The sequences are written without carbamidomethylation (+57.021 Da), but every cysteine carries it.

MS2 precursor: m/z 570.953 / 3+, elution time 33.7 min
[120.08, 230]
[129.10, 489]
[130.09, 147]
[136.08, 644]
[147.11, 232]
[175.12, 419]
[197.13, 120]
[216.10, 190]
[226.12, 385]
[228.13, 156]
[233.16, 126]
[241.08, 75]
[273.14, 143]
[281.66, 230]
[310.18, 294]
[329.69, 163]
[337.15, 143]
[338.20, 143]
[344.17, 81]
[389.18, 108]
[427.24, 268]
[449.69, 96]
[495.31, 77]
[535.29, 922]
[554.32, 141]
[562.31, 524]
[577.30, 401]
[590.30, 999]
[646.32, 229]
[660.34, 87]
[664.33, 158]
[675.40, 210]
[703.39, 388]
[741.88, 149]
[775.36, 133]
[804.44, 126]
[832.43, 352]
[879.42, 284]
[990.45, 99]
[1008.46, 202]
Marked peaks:
y1	147.11
y2	310.18
y4	535.29
y5	664.33
y7	879.42
y8	1008.46
b4	427.24
b5	590.30
b6	703.39
b7	832.43
y1-H2O	129.10
y1-NH3	130.09
y5-H2O	646.32
y6-NH3	775.36
y8-H2O	990.45
a5	562.31
a6	675.40
a7	804.44
internal-SQ	216.10
internal-PQ	226.12
internal-PQY	389.18
imm Y	136.08
Shortlist: {"GRVNYLESQEPQYK": "firm, 99%"}
Elemental formula: C75H115N21O25
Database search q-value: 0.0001
Residues whose order the peaks leave open: G1-N4, S8-Q9, P11-Q12

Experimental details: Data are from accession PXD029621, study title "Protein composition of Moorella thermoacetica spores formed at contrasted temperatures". Species sampled: Moorella thermoacetica ATCC 39073. Spores lysed by bead beating, proteins given a short SDS-PAGE migration and in-gel trypsin digestion; nanoLC C18 75-min gradient on a Q Exactive Plus, data-dependent HCD, label-free spectral counting. Digestion of the proteins employed trypsin. Fragment spectra were generated by HCD and measured on Exactive Plus.